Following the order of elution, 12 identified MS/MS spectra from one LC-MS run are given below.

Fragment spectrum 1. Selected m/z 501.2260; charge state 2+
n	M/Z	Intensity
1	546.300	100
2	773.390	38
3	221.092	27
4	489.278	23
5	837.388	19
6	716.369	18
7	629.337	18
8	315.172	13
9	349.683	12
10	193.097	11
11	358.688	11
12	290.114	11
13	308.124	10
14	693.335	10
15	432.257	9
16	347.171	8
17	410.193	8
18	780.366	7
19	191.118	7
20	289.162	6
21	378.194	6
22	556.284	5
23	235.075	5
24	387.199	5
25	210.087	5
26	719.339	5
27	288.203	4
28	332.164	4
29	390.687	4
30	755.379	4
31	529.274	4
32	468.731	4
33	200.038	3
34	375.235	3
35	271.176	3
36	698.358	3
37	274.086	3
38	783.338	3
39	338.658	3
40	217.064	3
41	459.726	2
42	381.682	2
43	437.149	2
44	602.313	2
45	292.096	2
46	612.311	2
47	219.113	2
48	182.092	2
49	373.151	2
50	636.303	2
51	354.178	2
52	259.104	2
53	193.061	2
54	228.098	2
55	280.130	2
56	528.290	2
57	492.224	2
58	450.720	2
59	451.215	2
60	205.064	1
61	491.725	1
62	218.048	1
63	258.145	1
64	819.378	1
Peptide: AFM[Oxidation]M[Oxidation]NVEK (good)
Ions assigned:
636.30: y5
783.34: y6
219.11: b2
258.15: y2-H2O
719.34: y6-CH4SO
191.12: a2
492.22: precursor-H2O++

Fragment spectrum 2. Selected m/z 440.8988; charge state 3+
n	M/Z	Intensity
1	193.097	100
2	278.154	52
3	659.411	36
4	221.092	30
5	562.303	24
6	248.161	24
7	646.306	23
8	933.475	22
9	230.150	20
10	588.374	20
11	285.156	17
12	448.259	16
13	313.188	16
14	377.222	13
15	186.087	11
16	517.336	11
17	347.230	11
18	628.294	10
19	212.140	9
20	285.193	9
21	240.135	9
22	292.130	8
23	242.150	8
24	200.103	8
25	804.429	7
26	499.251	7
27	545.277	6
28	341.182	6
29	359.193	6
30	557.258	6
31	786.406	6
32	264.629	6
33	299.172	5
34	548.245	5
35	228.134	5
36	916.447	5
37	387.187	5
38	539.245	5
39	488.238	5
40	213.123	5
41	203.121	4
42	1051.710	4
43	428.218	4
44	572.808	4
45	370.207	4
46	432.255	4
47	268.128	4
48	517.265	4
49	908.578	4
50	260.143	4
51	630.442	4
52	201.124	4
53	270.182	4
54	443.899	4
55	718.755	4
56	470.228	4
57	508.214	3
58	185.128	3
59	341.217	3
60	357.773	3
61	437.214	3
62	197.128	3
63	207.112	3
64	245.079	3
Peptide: SATKEEINAVMK (firm)
Ions assigned:
278.15: y2
377.22: y3
448.26: y4
562.30: y5
804.43: y7
933.48: y8
517.27: b5
646.31: b6
260.14: y2-H2O
545.28: y5-NH3
916.45: y8-NH3
572.81: y10-H2O++
370.21: b4-H2O
499.25: b5-H2O
628.29: b6-H2O
428.22: b8-H2O++
285.16: int(NAV)
299.17: int(INA)
341.18: int(TKE-H2O)
359.19: int(TKE)
387.19: int(KEE)
488.24: int(TKEE)
Looks chimeric with: GYAAGLVTK (2+, m/z 440.25): b2 221.09, y2 248.16, b3 292.13, y3 347.23, y5 517.34, y6 588.37, y7 659.41

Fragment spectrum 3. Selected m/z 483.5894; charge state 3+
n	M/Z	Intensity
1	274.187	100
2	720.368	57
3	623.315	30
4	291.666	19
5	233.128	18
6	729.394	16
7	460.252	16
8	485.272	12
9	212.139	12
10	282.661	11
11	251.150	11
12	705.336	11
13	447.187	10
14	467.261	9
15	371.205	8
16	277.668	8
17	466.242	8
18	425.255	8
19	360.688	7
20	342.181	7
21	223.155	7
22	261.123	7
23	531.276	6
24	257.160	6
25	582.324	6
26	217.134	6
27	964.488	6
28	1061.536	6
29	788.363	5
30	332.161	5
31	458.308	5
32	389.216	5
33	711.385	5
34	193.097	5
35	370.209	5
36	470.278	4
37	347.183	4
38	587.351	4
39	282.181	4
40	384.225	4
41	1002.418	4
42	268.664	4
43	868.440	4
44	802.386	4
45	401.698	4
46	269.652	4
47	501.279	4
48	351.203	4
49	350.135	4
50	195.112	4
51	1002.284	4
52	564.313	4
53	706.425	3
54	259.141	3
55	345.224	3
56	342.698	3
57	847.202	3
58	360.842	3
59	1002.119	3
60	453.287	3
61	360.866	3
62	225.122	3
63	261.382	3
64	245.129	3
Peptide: TGTKPPFPYADVR (firm)
Ions assigned:
274.19: y2
389.22: y3
195.11: y3++
460.25: y4
623.32: y5
720.37: y6
360.69: y6++
964.49: y8
1061.54: y9
531.28: y9++
485.27: b5
582.32: b6
291.67: b6++
729.39: b7
257.16: y2-NH3
371.21: y3-H2O
370.21: b4-H2O
467.26: b5-H2O
564.31: b6-H2O
282.66: b6-H2O++
711.39: b7-H2O
217.13: int(PF-CO)
233.13: int(PY-CO)
245.13: int(PF)
261.12: int(PY)
332.16: int(PYA)
342.18: int(PPF)
350.14: int(YAD)
384.23: int(GTKP)
447.19: int(PYAD)
470.28: int(KPPF)

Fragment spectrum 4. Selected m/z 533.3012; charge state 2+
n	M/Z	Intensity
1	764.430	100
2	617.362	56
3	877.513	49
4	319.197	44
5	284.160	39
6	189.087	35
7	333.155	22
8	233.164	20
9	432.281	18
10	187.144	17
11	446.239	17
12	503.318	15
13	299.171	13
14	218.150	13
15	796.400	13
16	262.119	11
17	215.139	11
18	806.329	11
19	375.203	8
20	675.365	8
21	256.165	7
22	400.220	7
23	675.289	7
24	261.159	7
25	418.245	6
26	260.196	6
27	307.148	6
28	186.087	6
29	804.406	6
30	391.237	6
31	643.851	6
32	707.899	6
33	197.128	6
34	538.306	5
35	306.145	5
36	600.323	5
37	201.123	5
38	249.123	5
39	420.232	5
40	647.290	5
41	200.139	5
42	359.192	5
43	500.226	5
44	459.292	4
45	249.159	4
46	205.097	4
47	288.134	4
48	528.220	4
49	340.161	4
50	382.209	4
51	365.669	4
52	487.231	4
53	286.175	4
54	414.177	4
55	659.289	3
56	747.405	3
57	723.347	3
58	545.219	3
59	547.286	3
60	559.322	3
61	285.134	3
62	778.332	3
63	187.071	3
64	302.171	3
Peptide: STLFNAITAK (firm)
Ions assigned:
218.15: y2
319.20: y3
432.28: y4
503.32: y5
617.36: y6
764.43: y7
877.51: y8
189.09: b2
302.17: b3
747.41: b7
200.14: y2-H2O
201.12: y2-NH3
284.16: b3-H2O
186.09: int(NA)
187.14: int(TL-CO)
197.13: int(TL-H2O)
215.14: int(TL)
233.16: int(LF-CO)
261.16: int(LF)
262.12: int(FN)
286.18: int(AIT)
299.17: int(NAI)
333.16: int(FNA)
375.20: int(LFN)
400.22: int(NAIT)
446.24: int(LFNA)

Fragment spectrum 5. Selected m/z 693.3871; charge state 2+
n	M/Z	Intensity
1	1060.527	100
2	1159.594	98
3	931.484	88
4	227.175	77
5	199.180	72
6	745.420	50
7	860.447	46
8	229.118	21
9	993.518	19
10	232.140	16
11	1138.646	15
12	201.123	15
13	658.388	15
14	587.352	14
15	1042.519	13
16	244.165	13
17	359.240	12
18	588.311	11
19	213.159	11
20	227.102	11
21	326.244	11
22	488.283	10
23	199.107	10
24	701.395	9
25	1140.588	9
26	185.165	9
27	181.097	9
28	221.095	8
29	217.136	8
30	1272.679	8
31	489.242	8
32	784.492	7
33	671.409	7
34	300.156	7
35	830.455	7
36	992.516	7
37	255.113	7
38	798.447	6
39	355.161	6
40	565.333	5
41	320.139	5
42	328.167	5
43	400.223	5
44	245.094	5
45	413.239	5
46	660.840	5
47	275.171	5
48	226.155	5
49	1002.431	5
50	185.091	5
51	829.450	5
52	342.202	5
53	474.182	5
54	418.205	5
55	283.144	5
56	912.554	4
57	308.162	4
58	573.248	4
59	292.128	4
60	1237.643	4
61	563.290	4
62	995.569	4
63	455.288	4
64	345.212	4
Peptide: ILVEADSAVEALR (firm)
Ions assigned:
359.24: y3
488.28: y4
587.35: y5
658.39: y6
745.42: y7
860.45: y8
931.48: y9
1060.53: y10
1159.59: y11
1272.68: y12
227.18: b2
326.24: b3
455.29: b4
1042.52: y10-H2O
199.18: a2
185.17: int(LV-CO)
201.12: int(VE-CO)
213.16: int(LV)
229.12: int(VE)
300.16: int(VEA)
342.20: int(LVE)
413.24: int(LVEA)
Looks chimeric with: M[Oxidation]PFYQIVAADGR (2+, m/z 692.34): y2 232.14, b2 245.09, y4 418.21, y5 489.24, y6 588.31, y7 701.40, y8 829.45, y9 992.52

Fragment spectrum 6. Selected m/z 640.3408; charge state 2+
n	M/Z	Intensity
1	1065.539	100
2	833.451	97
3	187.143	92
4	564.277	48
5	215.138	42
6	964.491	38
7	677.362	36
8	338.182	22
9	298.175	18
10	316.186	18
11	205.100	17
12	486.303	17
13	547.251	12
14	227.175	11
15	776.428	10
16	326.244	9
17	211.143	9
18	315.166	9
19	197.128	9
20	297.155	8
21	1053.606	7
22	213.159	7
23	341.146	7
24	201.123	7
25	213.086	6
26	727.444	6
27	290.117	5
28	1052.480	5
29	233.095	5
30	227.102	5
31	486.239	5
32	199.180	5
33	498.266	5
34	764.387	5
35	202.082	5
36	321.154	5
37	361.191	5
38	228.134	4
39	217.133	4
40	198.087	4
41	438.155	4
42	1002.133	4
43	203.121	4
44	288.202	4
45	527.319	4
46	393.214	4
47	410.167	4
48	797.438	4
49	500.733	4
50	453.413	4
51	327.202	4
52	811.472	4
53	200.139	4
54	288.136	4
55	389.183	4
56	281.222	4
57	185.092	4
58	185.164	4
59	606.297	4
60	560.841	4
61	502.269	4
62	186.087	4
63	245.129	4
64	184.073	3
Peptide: TITMGVLPEYR (firm)
Ions assigned:
338.18: y2
564.28: y4
677.36: y5
776.43: y6
833.45: y7
964.49: y8
1065.54: y9
215.14: b2
316.19: b3
321.15: y2-NH3
547.25: y4-NH3
197.13: b2-H2O
298.18: b3-H2O
486.24: b5-H2O
187.14: a2
185.16: int(VL-CO)
205.10: int(TM-CO)
211.14: int(LP)
213.16: int(VL)
227.10: int(PE)
233.10: int(TM)
288.14: int(MGV)
290.12: int(TMG)
389.18: int(TMGV)

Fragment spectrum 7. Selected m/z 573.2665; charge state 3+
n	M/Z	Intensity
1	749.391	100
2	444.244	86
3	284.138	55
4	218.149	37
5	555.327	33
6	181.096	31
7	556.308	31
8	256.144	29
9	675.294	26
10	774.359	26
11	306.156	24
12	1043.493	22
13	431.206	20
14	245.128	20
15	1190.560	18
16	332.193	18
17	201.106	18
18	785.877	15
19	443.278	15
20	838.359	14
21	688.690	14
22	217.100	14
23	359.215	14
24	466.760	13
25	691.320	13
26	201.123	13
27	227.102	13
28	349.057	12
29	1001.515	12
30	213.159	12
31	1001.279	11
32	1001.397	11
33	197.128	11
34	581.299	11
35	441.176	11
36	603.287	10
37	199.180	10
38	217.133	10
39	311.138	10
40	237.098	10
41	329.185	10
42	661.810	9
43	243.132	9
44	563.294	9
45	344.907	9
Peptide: M[Oxidation]PPWFYMPAHPEAK (firm)
Ions assigned:
218.15: y2
444.24: y4
581.30: y5
749.39: y7
1043.49: y9
1190.56: y10
785.88: y13++
675.29: b5
838.36: b6
201.12: y2-NH3
563.29: y5-H2O
181.10: b2-CH4SO
774.36: b6-CH4SO
217.10: a2
227.10: int(PE)
256.14: int(PW-CO)
284.14: int(PW)
306.16: int(PAH)
311.14: int(FY)
431.21: int(PWF)
603.29: int(PAHPEA)
691.32: int(PPWFY)

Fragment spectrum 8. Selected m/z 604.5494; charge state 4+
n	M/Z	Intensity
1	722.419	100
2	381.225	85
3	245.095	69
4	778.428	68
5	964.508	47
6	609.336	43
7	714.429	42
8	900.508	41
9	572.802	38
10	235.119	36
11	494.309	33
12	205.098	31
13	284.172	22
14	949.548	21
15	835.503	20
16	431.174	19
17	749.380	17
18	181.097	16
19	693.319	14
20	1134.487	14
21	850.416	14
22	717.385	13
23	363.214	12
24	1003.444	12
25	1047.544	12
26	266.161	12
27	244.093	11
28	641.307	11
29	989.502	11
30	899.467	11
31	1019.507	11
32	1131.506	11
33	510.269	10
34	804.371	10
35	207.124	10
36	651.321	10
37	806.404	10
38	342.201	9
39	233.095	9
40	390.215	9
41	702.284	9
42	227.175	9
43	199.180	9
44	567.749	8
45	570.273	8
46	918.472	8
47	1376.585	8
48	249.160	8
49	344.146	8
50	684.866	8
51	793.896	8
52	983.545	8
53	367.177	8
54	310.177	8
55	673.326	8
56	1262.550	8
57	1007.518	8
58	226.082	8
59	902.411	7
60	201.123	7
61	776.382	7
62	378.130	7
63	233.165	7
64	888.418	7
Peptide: GFMTTVHAYTNDQNILDLPHK (good)
Ions assigned:
284.17: y2
381.23: y3
494.31: y4
609.34: y5
722.42: y6
835.50: y7
949.55: y8
205.10: b2
266.16: y2-H2O
363.21: y3-H2O
342.20: int(ILD)

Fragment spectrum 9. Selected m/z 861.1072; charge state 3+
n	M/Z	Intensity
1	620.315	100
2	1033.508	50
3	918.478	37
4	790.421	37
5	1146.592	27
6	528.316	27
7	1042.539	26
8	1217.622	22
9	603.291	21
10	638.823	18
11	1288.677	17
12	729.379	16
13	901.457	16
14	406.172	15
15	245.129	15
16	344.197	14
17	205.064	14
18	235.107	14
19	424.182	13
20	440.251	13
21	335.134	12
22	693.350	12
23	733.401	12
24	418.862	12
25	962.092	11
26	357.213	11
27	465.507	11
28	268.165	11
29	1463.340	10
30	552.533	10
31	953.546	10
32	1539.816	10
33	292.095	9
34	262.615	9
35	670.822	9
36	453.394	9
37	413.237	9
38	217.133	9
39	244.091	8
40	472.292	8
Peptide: QPGSAFKPFVYAAAIDQGIPANYR (good)
Ions assigned:
620.32: y5
733.40: y6
790.42: y7
918.48: y8
1033.51: y9
1146.59: y10
1217.62: y11
1288.68: y12
603.29: y5-NH3
901.46: y8-NH3
424.18: b5-NH3
1042.54: b10-NH3
638.82: b12-NH3++
217.13: int(PF-CO)
235.11: int(YA)
244.09: int(DQ)
245.13: int(PF)
268.17: int(GIP)
344.20: int(PFV)
472.29: int(KPFV)

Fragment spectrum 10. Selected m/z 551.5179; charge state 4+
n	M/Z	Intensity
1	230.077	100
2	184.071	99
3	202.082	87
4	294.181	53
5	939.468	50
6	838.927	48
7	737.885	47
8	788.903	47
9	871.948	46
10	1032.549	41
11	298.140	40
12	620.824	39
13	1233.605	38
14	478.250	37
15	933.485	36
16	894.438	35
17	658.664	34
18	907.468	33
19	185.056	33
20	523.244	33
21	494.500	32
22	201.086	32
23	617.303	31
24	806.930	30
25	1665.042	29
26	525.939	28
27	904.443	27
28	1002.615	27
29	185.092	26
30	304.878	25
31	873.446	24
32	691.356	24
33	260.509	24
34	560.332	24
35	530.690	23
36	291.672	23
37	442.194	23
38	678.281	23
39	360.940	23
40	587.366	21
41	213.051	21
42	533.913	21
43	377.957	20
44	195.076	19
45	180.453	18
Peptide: NDPAETTGLAHYLEHM[Oxidation]LFK (good)
Ions assigned:
294.18: y2
691.36: y5
933.49: y7
1233.61: y9
617.30: y9++
737.89: y12++
525.94: y13+++
838.93: y14++
658.66: y17+++
230.08: b2
1032.55: y8-CH4SO
806.93: y14-CH4SO++
894.44: y15-H2O++
213.05: b2-NH3
202.08: a2
298.14: int(PAE)

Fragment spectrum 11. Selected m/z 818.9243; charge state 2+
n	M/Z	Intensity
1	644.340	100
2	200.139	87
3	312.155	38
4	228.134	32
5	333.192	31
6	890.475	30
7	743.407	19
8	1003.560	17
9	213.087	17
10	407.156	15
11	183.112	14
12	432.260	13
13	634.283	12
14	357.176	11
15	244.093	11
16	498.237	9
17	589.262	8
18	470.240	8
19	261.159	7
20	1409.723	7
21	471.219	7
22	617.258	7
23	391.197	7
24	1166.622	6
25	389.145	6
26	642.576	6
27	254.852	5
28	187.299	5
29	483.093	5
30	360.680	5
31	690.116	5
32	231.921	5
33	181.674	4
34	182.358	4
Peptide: NIENYLFVPDVWK (firm)
Ions assigned:
333.19: y2
432.26: y3
644.34: y5
743.41: y6
890.48: y7
1003.56: y8
1166.62: y9
228.13: b2
357.18: b3
471.22: b4
634.28: b5
617.26: b5-NH3
200.14: a2
213.09: int(PD)
244.09: int(EN)
261.16: int(LF)
312.16: int(VPD)
389.15: int(ENY-H2O)
391.20: int(NYL)
407.16: int(ENY)
498.24: int(PDVW)

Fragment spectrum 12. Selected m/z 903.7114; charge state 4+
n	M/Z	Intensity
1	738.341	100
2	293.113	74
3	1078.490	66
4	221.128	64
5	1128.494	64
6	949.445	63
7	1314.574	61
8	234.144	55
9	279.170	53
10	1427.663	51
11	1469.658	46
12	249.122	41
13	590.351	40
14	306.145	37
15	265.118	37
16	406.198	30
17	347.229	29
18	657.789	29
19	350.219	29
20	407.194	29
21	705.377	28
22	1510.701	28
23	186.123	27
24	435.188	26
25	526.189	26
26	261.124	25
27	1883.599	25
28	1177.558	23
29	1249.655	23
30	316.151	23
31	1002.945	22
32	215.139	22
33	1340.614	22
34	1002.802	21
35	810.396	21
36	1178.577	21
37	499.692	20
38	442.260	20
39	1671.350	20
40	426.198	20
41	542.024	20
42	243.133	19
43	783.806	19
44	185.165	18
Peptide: AAYELVSDIIKEEVNVQKIEYVEDEDGSVISK (good)
Ions assigned:
234.14: y2
347.23: y3
590.35: y6
705.38: y7
949.45: y9
1078.49: y10
1177.56: y11
1340.61: y12
1469.66: y13
306.15: b3
435.19: b4
215.14: y4-NH3++
407.19: a4
316.15: int(SDI)
406.20: int(YEL)

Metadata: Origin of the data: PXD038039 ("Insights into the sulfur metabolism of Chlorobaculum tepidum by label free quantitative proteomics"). This one is from Chlorobaculum tepidum TLS. Experimental condition: material: whole cell lysate; time: 40 hours post incubation. Proteolysis was carried out with trypsin. The spectra were recorded with HCD fragmentation.